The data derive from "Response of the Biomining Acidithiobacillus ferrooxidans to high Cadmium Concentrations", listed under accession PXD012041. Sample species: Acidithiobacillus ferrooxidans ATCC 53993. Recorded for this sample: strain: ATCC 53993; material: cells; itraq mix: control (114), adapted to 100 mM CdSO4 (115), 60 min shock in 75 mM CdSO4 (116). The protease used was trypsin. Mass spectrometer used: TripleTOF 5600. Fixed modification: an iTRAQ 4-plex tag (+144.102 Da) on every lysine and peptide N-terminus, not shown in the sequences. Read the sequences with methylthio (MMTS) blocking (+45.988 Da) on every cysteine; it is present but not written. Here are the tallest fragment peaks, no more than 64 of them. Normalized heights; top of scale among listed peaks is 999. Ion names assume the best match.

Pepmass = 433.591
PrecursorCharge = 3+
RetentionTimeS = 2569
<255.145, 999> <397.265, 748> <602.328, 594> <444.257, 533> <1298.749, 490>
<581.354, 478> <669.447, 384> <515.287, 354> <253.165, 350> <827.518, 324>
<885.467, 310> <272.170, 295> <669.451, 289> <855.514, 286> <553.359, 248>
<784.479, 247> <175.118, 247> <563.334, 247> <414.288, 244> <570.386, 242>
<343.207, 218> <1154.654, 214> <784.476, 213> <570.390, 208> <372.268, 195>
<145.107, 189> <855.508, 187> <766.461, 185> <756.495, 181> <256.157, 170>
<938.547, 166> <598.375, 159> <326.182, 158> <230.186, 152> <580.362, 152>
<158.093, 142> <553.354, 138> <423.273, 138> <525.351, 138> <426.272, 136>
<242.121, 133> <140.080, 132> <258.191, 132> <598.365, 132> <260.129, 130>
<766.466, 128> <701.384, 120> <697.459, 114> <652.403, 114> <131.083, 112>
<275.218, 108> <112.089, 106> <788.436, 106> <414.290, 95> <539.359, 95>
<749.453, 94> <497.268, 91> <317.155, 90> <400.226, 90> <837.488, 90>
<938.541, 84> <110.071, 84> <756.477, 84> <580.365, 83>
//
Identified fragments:
* 255.145 = y2-NH3+
* 397.265 = b2-NH3+
* 602.328 = y6+
* 444.257 = y4+
* 581.354 = b4-NH3+
* 515.287 = y5+
* 827.518 = a7+
* 885.467 = y9+
* 272.170 = y2+
* 669.451 = a5+
* 855.514 = b7+
* 784.479 = b6+
* 175.118 = y1+
* 343.207 = y3+
* 938.547 = b8-H2O+
* 598.375 = b4+
* 326.182 = y3-NH3+
* 158.093 = y1-NH3+
* 258.191 = b1+
* 766.466 = b6-H2O+
* 701.384 = y7+
* 697.459 = b5+
* 788.436 = y8+
* 414.290 = b2+
* 756.477 = a6+
* 580.365 = b4-H2O+
Putative peptide: LRPSVSATAPR
How sure: confident
Other candidates: none found
Mods: only the fixed ones; Molecular formula: C53[13C]3H99N18[15N]O16; Explained intensity: 53%; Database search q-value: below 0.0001; From protein: Glutathione S-transferase (DN052_07315, A0A2W1K7I6); Location: 190-200; Observed mass: 1297.751 Da; Residues the ladder does not order: none